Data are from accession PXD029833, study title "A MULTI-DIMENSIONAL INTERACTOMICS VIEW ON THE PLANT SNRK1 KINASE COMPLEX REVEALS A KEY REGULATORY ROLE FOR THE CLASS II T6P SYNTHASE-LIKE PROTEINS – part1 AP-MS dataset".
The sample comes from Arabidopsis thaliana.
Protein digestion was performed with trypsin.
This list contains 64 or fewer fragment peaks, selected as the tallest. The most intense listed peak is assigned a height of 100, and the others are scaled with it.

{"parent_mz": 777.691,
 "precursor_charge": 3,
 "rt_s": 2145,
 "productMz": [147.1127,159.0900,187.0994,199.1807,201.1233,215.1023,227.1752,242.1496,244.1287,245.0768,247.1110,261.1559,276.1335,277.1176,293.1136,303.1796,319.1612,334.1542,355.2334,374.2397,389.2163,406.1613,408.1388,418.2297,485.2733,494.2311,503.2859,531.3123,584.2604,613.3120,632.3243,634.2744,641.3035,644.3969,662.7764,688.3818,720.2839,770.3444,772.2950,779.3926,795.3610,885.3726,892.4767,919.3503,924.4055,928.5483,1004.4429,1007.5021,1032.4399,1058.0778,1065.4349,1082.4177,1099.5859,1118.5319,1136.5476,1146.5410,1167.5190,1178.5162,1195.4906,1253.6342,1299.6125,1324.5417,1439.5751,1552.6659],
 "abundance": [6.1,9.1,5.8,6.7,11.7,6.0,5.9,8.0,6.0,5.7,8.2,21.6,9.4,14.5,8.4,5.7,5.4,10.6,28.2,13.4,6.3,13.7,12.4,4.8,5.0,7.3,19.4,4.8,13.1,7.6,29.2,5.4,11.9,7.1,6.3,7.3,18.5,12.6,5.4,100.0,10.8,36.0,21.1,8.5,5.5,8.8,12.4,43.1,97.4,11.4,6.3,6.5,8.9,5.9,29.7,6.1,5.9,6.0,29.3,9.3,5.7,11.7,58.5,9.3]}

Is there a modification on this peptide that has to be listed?
No.

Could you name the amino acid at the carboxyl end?
K (lysine).

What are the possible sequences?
{"IQDHFEDFYEDIFEELNK": 0.99}

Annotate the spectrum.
[(147.1127, "y(1)"), (242.1496, "b(2)"), (244.1287, "y(2)-NH3"), (245.0768, "internal ED"), (261.1559, "y(2)"), (277.1176, "internal FE"), (293.1136, "internal YE"), (374.2397, "y(3)"), (406.1613, "internal FEE"), (408.1388, "internal YED"), (485.2733, "y(4)-H2O"), (494.2311, "b(4)"), (503.2859, "y(4)"), (613.3120, "a(5)"), (632.3243, "y(5)"), (641.3035, "b(5)"), (662.7764, "b(10)²⁺"), (720.2839, "b(11)²⁺"), (770.3444, "b(6)"), (779.3926, "y(6)"), (885.3726, "b(7)"), (892.4767, "y(7)"), (1004.4429, "a(8)"), (1007.5021, "y(8)"), (1032.4399, "b(8)"), (1118.5319, "y(9)-H2O"), (1136.5476, "y(9)"), (1299.6125, "y(10)"), (1324.5417, "b(10)"), (1439.5751, "b(11)"), (1552.6659, "b(12)")]

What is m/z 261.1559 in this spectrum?
m/z 261.1559 is assigned as y(2), that is, the last 2 residues (NK), charge 1+.

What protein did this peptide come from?
Splicing factor U2af small subunit B (U2AF35B, Q9FMY5), residues 74 to 91.

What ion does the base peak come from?
The ion observed at m/z 779.3926 is y(6). It represents the last 6 residues (FEELNK), charge 1+.

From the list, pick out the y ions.
y1, y2, y3, y4, y5, y6, y7, y8, y9 and y10.